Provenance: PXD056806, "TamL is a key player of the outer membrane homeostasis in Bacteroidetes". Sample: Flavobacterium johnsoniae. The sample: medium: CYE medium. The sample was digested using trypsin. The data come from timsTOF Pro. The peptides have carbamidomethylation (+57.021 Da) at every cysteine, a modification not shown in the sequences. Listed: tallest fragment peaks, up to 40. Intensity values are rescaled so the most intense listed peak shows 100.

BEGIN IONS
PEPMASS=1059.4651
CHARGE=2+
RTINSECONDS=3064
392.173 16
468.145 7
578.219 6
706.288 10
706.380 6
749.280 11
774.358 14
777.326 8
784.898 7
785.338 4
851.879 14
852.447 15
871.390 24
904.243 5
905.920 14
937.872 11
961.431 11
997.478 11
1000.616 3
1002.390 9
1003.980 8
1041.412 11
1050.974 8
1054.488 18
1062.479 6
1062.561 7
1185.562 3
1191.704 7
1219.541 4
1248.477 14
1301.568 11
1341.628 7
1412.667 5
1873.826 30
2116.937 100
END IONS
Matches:
* MIM(ox)GEQATDSGEFSVGDTVK [likely, 70%]
* M(ox)IMGEQATDSGEFSVGDTVK [unlikely, 15%]
Same sequence; the site is what is uncertain.
Precursor neutral mass: 2116.916 Da
Ion assignments for the leading candidate: 392.173 -> b(3), 706.288 -> b(6), 777.326 -> b(7), 852.447 -> y(8), 1050.974 -> precursor-NH3^2, 1248.477 -> b(12)-H2O, 1341.628 -> y(13), 1412.667 -> y(14), 1873.826 -> y(18)